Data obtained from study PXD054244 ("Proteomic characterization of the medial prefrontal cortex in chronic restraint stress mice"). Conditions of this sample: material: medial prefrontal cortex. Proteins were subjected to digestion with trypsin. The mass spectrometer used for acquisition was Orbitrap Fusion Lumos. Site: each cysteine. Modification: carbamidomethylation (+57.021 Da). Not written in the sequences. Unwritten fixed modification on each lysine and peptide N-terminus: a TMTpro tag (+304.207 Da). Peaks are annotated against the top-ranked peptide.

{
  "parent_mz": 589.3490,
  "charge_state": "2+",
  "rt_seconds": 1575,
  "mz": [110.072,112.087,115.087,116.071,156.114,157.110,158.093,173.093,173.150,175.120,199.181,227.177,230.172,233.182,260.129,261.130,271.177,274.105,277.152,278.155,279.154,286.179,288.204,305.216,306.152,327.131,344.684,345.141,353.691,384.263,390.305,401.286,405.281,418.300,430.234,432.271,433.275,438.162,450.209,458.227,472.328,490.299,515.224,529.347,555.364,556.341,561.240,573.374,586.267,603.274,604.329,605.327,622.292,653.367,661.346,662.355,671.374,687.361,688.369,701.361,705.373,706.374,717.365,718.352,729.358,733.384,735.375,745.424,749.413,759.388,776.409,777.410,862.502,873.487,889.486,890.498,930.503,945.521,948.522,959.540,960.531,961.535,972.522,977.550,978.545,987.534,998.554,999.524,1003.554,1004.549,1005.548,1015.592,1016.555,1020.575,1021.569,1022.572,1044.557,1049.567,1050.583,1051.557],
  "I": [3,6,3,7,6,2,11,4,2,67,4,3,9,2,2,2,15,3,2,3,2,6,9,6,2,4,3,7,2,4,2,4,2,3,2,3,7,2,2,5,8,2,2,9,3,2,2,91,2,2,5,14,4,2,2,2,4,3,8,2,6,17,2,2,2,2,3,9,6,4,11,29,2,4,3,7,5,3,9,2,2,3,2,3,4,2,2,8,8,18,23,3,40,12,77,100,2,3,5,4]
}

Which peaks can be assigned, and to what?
{"175.120": "y(1)", "288.204": "y(2)", "401.286": "y(3)", "472.328": "y(4)", "573.374": "y(5)", "745.424": "y(7)", "433.275": "b(1)", "490.299": "b(2)", "605.327": "b(3)", "706.374": "b(4)", "777.410": "b(5)", "890.498": "b(6)", "157.110": "y(1)-H2O", "158.093": "y(1)-NH3", "271.177": "y(2)-NH3", "384.263": "y(3)-NH3", "555.364": "y(5)-H2O", "671.374": "y(6)-NH3", "688.369": "b(4)-H2O", "405.281": "a(1)", "749.413": "a(5)", "862.502": "a(6)", "274.105": "int(GDT)", "286.179": "int(TAI)", "345.141": "int(GDTA)", "112.087": "immonium R-NH3", "305.216": "whole tag"}

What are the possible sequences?
QGDTAILR, probability 99%

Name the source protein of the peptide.
Limbic system-associated membrane protein (Lsamp, Q8BLK3), residues 45 to 52.

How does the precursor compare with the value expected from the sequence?
Theoretical m/z 589.3466; mass error +4.0 ppm.

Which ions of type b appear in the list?
b1, b2, b3, b4, b5 and b6.

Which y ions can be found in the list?
y1, y2, y3, y4, y5 and y7.